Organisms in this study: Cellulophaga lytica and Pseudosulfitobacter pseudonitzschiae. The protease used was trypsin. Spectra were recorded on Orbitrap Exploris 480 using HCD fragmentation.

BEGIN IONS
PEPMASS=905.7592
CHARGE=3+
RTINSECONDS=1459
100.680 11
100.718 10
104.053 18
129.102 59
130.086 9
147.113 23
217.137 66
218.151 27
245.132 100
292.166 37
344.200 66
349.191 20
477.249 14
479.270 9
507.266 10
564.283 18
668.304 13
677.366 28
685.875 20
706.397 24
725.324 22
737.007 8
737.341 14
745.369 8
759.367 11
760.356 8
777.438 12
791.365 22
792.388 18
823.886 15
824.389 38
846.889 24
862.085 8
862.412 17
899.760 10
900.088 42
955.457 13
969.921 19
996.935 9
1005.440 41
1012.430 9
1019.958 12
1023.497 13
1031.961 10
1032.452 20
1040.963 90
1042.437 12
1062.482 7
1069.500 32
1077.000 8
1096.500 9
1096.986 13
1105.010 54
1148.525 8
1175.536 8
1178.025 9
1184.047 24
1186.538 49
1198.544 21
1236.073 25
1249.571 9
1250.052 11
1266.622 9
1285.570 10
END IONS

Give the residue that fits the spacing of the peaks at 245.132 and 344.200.
The gap is 99.068, which matches valine (V), residue mass 99.068.

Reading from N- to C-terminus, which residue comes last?
Lysine [K].

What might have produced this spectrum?
MLVYKAAMDKDNHENYDLSGAMAK (99%)

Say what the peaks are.
  245.132 b2
  1040.963 y19²⁺
  217.137 a2
  344.200 b3
  129.102 y1-H2O
  1105.010 y20²⁺
  1186.538 y21²⁺
  900.088 parent-NH3³⁺
  1005.440 y18²⁺
  824.389 y22³⁺
  292.166 YK internal
  1069.500 y10
  677.366 y7
  218.151 y2
  1236.073 y22²⁺
  846.889 y15²⁺
  706.397 b6
  1184.047 b21²⁺
  147.113 y1
  791.365 y21³⁺
  725.324 y13²⁺
  1198.544 y11
  1032.452 y19-NH3²⁺
  349.191 y3
  969.921 y17²⁺
  564.283 y6
  104.053 immonium M
  792.388 y8
  823.886 b14²⁺
  477.249 y5
  668.304 y12²⁺
  955.457 y9
  1023.497 b9
  777.438 b7
  1019.958 b17²⁺
  759.367 b13²⁺
  899.760 parent-H2O³⁺
  1031.961 y19-H2O²⁺
  507.266 b4
  1096.500 y20-NH3²⁺
  996.935 y18-NH3²⁺
  1178.025 y21-NH3²⁺
  1249.571 b22²⁺
  1266.622 b11
  130.086 y1-NH3
  479.270 a4
  1148.525 b20²⁺
  1175.536 b21-NH3²⁺